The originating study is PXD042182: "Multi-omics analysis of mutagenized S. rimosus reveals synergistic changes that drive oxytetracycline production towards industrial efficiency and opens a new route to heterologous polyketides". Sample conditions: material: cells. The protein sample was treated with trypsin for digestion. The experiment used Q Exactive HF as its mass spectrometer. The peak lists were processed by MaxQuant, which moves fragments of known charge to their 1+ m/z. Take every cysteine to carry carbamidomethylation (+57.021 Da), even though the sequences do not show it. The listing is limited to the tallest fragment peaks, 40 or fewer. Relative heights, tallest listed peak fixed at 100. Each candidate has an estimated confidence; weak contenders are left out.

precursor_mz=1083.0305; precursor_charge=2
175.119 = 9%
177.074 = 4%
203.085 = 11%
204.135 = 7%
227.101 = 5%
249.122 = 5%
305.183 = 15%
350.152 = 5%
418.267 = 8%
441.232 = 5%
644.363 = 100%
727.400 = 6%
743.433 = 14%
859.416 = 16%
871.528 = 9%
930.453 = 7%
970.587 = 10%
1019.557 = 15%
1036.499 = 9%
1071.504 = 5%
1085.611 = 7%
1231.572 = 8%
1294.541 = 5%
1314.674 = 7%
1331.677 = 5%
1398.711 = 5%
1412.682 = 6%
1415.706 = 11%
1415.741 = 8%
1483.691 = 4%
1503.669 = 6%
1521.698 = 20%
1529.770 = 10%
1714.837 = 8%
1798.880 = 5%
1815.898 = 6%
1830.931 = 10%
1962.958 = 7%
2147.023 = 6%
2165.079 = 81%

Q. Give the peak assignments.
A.
- y2, 204.135
- y3, 305.183
- y4, 418.267
- y6, 644.363
- y7, 743.433
- y8, 871.528
- y9, 970.587
- y10, 1085.611
- y12, 1314.674
- y13, 1415.741
- y14, 1529.770
- y16, 1714.837
- y17, 1815.898
- y18, 1962.958
- b2, 203.085
- b3, 350.152
- b12, 1294.541
- b14, 1521.698
- y13-NH3, 1398.711
- y17-NH3, 1798.880
- b14-H2O, 1503.669
- internal PE, 227.101
- internal FT, 249.122
- internal PELT, 441.232

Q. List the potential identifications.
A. AMFTGQNTNDDVKVPELTGK, probability 99%

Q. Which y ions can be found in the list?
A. y2, y3, y4, y6, y7, y8, y9, y10, y12, y13, y14, y16, y17 and y18.